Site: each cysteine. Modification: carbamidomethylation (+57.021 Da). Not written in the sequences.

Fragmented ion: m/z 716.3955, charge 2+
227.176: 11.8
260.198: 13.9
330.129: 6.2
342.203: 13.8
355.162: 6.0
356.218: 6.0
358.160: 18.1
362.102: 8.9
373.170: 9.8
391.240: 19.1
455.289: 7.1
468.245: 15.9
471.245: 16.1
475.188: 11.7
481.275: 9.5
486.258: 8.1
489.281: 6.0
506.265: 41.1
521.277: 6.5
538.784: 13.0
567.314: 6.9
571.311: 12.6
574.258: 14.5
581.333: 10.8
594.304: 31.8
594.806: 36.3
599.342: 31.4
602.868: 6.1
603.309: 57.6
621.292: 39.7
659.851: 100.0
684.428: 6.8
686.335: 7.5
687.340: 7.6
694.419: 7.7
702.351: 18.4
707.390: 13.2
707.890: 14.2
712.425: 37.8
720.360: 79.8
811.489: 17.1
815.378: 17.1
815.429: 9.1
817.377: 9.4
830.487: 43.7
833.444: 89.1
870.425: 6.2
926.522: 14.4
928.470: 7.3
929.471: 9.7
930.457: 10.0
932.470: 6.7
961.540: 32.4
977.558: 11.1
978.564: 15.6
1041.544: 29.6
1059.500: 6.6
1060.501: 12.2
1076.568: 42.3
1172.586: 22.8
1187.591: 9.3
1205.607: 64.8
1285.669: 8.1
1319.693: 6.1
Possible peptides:
1. ILEDKLVDDMIK (confidence 0.99)
Precursor error: +5.2 ppm
Share of listed intensity explained: 80%
Bonds covered: 11 of 11
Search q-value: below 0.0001
Measured neutral mass: 1430.776 Da
Assignments: 260.198 (y2), 391.240 (y3), 506.265 (y4), 621.292 (y5), 720.360 (y6), 833.444 (y7), 961.540 (y8), 481.275 (y8^2+), 1076.568 (y9), 538.784 (y9^2+), 1205.607 (y10), 603.309 (y10^2+), 659.851 (y11^2+), 227.176 (b2), 356.218 (b3), 471.245 (b4), 599.342 (b5), 712.425 (b6), 811.489 (b7), 926.522 (b8), 1041.544 (b9), 521.277 (b9^2+), 1172.586 (b10), 1285.669 (b11), 702.351 (y6-18), 815.429 (y7-18), 1187.591 (y10-18), 594.304 (y10-18^2+), 581.333 (b5-18), 694.419 (b6-18), 684.428 (a6), 707.390 (prec-18^2+), 330.129 (int. VDD), 355.162 (int. EDK-18), 358.160 (int. LED), 362.102 (int. DDM), 373.170 (int. EDK), 475.188 (int. DDMI), 486.258 (int. LEDK), 594.806 (y10-18^2+ iso1), 707.890 (prec-18^2+ iso1)

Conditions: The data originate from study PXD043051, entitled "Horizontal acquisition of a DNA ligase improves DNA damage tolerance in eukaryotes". Taxon: Adineta vaga. Sample conditions: material: whole animal soluble protein extract. The peptides result from digestion with trypsin. These spectra were measured on timsTOF Pro.